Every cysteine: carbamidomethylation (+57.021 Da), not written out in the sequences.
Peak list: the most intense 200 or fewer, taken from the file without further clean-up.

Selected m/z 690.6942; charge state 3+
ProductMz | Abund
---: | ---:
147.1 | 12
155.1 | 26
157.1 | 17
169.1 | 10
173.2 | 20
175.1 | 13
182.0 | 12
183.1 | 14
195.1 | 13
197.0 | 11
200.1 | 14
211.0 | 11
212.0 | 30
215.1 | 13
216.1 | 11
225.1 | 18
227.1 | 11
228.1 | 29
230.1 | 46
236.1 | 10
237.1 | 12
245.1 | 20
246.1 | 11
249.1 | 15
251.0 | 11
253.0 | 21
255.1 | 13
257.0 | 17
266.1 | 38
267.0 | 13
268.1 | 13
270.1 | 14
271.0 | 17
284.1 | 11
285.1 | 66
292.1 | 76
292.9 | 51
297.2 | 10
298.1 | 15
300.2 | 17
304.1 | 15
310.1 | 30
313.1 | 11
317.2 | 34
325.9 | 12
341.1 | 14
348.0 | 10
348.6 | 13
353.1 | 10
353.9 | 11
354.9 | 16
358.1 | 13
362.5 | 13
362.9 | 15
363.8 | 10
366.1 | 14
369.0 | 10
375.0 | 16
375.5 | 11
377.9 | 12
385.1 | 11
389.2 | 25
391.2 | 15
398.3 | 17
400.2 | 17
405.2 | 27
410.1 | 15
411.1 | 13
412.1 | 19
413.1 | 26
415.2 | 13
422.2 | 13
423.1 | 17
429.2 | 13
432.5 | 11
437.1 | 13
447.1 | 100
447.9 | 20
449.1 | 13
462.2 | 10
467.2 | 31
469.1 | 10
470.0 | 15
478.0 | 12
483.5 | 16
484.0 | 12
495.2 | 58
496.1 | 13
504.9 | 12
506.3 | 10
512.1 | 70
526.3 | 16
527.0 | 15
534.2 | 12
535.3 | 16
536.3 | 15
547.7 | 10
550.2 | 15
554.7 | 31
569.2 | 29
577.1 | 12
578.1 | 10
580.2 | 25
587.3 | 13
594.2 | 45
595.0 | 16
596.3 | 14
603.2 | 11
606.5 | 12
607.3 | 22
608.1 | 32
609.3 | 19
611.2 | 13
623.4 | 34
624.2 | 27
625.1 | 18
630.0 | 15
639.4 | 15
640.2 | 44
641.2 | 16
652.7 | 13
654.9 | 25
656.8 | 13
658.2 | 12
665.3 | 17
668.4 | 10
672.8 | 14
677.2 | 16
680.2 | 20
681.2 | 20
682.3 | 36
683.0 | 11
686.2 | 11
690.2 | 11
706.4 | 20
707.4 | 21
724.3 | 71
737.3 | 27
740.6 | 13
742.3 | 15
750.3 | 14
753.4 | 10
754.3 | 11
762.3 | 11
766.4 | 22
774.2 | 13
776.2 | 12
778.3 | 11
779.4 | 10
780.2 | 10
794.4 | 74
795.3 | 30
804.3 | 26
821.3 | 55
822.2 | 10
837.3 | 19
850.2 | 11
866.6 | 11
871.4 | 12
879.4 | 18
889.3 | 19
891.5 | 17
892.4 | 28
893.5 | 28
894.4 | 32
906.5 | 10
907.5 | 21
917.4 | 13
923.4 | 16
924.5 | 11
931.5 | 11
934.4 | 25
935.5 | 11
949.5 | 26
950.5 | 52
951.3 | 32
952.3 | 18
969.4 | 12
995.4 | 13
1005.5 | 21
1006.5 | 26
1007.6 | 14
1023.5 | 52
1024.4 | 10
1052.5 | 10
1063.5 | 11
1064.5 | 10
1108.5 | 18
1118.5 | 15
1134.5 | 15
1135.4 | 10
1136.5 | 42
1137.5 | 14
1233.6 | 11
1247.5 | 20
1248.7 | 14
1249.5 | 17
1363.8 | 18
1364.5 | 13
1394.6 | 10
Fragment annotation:
447.1  y3+
292.1  y2-H2O+
724.3  b6+
512.1  b9++
495.2  y12+++
821.3  y6+
1023.5  b9+
230.1  b2+
594.2  y4+
1136.5  b10+
682.3  b12++
212.0  b2-H2O+
310.1  y2+
934.4  y7+
707.4  y5+
447.9  y3+ isotope
837.3  b7+
1249.5  b11+
595.0  y4+ isotope
742.3  y12++
1137.5  b10+ isotope
587.3  b5+
182.0  y1+
1233.6  y10+
935.5  y7+ isotope
1024.4  b9+ isotope
822.2  y6+ isotope
Sequence: TKLEDHLEGIINIFHQY
Assignment confidence: confident, 99%
Modifications: none
Molecular formula: C95H144N24O28
Theoretical neutral mass: 2069.0582 Da
Precursor mass error: +1.2 ppm
Neutral mass: 2069.061 Da

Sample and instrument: The protein sample was treated with trypsin for digestion. MS2 fragmentation method: HCD. Fragment tolerance: 0.5 m/z.